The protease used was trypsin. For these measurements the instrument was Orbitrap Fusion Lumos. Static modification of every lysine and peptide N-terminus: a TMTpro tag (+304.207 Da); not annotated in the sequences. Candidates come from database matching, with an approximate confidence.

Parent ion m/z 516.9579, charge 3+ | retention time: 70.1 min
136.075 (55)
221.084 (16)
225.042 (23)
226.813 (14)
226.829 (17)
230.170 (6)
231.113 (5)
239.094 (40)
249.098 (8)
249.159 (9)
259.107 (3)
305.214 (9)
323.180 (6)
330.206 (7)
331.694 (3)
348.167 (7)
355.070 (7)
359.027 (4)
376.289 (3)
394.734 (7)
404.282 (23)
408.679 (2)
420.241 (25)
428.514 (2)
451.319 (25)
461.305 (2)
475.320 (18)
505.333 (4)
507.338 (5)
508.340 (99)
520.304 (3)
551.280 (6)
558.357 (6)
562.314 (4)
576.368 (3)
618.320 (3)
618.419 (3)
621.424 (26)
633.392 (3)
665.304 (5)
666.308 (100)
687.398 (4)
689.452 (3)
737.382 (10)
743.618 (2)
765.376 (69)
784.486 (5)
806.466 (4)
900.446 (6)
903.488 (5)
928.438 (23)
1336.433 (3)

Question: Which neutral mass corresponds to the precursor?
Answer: Take the m/z, subtract 1.00728, multiply what remains by 3, and you get 1547.852 Da.

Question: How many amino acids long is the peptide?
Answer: A total of 8 residues.

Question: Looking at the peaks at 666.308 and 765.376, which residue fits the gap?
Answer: The gap amounts to 99.068; the matching residue is valine (V) at residue mass 99.068.

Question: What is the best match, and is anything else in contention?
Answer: N[Deamidated]MDVYLGK
Estimated probability: 0.99

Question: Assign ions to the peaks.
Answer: 666.308 b3, 508.340 y2, 765.376 b4, 136.075 imm(Y), 621.424 y3, 420.241 b1, 451.319 y1, 928.438 b5, 737.382 a4, 305.214 tag ion, 900.446 a5, 551.280 b2, 784.486 y4

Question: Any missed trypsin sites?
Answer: No site was missed.

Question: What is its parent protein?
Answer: Small ribosomal subunit protein bS1 (rpsA, Q6MP05), residues 176 to 183.